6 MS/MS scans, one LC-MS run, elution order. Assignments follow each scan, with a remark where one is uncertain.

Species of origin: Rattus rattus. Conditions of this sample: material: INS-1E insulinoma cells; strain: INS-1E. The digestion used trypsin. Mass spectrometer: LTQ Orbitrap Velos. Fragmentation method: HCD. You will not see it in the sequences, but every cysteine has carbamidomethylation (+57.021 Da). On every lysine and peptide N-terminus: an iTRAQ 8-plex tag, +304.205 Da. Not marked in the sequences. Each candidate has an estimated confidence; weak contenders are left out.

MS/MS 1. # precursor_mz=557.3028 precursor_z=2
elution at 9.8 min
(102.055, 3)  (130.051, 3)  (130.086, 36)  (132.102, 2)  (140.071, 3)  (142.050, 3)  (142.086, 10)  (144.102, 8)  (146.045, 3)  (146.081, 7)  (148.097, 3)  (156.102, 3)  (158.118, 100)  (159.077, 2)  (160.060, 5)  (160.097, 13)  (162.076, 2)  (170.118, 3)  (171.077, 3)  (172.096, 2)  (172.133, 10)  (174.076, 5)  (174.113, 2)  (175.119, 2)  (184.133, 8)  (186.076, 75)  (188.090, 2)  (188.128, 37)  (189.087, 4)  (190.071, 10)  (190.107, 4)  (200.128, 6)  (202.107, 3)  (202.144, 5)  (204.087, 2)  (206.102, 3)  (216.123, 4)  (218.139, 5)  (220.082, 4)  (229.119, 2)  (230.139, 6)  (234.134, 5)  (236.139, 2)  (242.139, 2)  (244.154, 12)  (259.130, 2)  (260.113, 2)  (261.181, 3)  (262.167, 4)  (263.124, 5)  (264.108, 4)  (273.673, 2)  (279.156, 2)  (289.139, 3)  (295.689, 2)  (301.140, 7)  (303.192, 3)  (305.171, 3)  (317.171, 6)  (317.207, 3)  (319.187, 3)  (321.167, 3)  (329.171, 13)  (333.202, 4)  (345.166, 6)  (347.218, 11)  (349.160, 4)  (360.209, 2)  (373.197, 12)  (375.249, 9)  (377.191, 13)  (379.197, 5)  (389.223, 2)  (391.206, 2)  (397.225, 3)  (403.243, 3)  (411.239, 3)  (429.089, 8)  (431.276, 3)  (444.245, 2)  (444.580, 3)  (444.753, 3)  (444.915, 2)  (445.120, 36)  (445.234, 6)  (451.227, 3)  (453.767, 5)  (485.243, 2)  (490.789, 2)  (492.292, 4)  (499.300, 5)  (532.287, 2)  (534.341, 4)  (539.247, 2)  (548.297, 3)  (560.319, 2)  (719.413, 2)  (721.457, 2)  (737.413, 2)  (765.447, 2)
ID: unknown

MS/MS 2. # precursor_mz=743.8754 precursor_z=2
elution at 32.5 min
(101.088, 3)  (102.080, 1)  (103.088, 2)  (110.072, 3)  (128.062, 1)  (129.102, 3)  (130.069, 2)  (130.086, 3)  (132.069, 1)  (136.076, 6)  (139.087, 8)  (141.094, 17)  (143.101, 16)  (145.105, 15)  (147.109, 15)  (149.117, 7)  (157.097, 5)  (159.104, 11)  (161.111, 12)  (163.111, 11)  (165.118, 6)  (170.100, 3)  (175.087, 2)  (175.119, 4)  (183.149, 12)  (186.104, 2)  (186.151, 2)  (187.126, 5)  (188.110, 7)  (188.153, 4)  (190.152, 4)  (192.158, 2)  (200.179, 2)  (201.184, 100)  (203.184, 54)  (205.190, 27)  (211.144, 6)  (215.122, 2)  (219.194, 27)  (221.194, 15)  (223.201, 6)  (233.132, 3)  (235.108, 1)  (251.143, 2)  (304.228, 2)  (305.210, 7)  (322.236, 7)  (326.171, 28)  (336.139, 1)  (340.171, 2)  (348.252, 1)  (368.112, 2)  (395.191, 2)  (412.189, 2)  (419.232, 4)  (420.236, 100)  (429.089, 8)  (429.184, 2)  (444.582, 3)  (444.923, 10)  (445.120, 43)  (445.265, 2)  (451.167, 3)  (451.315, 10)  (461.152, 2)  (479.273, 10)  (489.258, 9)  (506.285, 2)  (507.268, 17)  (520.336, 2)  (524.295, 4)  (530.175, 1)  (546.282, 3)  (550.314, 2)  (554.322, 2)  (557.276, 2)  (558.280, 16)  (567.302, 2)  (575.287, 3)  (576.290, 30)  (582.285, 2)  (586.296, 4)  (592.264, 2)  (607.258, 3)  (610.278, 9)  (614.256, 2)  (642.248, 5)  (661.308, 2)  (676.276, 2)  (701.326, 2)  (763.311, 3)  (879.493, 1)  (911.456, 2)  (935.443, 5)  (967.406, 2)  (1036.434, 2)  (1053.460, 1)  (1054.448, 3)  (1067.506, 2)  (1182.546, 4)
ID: no peptide assigned

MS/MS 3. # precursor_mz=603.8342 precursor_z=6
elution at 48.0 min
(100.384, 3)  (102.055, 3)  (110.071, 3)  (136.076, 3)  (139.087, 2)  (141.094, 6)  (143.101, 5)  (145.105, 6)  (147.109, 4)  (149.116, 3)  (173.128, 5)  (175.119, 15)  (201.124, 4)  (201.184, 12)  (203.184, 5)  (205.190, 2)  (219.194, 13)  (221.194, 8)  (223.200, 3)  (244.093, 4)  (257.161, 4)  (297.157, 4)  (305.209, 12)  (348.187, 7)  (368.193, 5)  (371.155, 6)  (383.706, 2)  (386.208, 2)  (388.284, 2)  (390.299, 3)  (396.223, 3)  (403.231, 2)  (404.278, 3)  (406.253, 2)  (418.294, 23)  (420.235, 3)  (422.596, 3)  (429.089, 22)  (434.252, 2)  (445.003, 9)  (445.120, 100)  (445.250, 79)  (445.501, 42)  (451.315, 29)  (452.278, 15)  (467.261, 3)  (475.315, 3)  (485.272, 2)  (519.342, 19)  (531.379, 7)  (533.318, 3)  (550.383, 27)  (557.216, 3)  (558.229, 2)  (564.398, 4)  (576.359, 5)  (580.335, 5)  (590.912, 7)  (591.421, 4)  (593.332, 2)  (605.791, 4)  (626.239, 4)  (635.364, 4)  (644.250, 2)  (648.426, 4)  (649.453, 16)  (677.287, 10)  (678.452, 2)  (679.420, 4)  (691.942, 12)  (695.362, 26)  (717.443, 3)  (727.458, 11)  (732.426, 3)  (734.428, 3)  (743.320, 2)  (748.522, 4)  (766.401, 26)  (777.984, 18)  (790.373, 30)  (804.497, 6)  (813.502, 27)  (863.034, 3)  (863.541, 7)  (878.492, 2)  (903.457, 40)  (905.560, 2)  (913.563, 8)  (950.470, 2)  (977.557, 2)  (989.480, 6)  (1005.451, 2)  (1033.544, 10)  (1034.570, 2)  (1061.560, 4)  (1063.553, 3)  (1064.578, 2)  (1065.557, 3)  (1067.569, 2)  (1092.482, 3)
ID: FQDAPSADGESVAGGVTVATASDKVVVK (prob. 0.99)
Molecular formula: C137[13C]21H261N40[15N]3O52; Calculated mass: 3616.9716 Da
Peaks accounted for: y1 at 451.315, y2 at 550.383, y10++ at 813.502, b4 at 766.401, b3 at 695.362, y9++ at 777.984, y3 at 649.453, b1 at 452.278, y7++ at 691.942, cleaved tag at 305.209, y8++ at 727.458, y12++ at 913.563, y5++ at 590.912, y10-H2O++ at 804.497, int(DAPS) at 371.155, b2 at 580.335, int(SDK) at 635.364, y4 at 748.522, y5++ isotope at 591.421, int(ADG) at 244.093, y6++ at 648.426, y11++ at 863.034, int(PSADGE) at 557.216, int(SDKV) at 734.428, imm. E at 102.055, int(PSADGE) isotope at 558.229

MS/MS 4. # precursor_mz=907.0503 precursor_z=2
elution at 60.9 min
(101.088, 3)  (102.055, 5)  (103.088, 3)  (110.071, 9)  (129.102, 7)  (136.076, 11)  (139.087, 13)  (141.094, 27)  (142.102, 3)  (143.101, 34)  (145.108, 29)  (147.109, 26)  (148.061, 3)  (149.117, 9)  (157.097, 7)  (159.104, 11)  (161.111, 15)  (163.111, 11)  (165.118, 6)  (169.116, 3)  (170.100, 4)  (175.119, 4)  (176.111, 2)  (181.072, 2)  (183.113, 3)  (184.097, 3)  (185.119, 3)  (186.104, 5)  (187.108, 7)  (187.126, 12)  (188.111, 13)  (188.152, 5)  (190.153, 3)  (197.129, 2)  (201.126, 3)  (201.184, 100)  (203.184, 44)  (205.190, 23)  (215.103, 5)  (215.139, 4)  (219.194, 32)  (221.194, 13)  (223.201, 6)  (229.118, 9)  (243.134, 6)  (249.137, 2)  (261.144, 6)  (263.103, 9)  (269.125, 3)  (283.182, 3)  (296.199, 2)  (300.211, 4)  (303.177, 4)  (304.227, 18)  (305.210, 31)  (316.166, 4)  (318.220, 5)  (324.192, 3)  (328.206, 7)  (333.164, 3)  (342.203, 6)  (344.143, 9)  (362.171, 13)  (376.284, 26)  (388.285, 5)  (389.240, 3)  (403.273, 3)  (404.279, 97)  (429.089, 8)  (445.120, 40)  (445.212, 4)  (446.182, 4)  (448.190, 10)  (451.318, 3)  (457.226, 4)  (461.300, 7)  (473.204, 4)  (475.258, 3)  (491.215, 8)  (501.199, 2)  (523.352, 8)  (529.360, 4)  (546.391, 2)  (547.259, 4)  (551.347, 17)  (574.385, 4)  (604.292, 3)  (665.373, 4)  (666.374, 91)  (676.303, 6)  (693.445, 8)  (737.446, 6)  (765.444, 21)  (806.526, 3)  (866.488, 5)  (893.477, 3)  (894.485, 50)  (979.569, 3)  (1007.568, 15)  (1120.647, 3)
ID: none found

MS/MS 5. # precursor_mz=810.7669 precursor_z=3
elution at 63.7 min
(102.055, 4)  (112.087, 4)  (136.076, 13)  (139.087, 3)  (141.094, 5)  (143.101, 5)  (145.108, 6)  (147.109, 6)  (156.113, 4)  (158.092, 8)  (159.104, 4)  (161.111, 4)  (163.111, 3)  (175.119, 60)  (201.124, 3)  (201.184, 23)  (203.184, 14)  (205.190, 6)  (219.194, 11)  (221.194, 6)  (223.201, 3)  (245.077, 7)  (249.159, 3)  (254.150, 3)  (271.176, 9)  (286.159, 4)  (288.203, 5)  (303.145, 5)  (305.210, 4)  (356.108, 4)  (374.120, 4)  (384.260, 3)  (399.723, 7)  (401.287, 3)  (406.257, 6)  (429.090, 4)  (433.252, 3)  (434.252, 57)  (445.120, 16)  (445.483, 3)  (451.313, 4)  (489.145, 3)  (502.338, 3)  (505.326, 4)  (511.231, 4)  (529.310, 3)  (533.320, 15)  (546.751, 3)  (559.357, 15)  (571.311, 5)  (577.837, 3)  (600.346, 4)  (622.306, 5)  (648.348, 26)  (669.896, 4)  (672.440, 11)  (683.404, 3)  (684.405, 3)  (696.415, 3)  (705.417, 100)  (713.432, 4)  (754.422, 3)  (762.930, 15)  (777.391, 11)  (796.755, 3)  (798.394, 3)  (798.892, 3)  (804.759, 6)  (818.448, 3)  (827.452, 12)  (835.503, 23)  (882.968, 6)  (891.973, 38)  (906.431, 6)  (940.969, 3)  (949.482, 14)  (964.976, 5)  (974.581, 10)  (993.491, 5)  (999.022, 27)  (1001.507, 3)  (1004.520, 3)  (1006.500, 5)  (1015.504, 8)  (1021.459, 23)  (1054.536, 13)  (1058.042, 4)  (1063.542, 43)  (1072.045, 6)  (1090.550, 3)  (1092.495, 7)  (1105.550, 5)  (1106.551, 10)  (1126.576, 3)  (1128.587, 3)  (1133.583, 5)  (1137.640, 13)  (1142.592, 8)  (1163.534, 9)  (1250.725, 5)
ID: EVDEEDAALYRYLGTLLR (prob. 0.99)
Molecular formula: C101[13C]7H172N27[15N]O35; Calculated mass: 2429.2745 Da
Peaks accounted for: y12++ at 705.417, y1 at 175.119, b1 at 434.252, b16-NH3++ at 1063.542, y15++ at 891.973, y17++ at 999.022, b3 at 648.348, b6 at 1021.459, y7 at 835.503, b2 at 533.320, y13++ at 762.930, y5 at 559.357, y16++ at 949.482, imm. Y at 136.076, y9-NH3 at 1137.640, y14++ at 827.452, b4 at 777.391, y6 at 672.440, y8-NH3 at 974.581, y2-NH3 at 271.176, b8 at 1163.534, y1-NH3 at 158.092, b15++ at 1015.504, b7 at 1092.495, int(DE) at 245.077, b5 at 906.431, y15-H2O++ at 882.968, parent-H2O+++ at 804.759, a1 at 406.257, b16++ at 1072.045, b15-H2O++ at 1006.500, y10-NH3 at 1250.725, b14++ at 964.976, y2 at 288.203, y11++ at 669.896, a2 at 505.326, int(DEE) at 374.120, imm. E at 102.055, int(DEE-H2O) at 356.108, cleaved tag at 305.210, imm. R-NH3 at 112.087, int(DEED) at 489.145, b17++ at 1128.587, y9++ at 577.837, y3 at 401.287, y12-H2O++ at 696.415, y3-NH3 at 384.260, b11++ isotope at 798.892, y4 at 502.338, int(LYR) at 433.252, b11++ at 798.394, y16-NH3++ at 940.969, y13-NH3++ at 754.422

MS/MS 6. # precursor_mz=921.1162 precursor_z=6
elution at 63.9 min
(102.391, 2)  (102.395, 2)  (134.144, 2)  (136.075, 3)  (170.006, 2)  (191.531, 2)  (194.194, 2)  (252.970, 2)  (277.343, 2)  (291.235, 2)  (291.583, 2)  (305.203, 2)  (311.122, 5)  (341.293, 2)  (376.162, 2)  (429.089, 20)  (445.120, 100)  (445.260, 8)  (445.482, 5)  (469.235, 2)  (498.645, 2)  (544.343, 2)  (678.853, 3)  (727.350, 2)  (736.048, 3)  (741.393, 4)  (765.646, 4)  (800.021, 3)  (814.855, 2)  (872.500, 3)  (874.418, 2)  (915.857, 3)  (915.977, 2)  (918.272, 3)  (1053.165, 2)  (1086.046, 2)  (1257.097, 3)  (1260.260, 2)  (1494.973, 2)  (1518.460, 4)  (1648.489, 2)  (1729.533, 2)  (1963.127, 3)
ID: no reliable match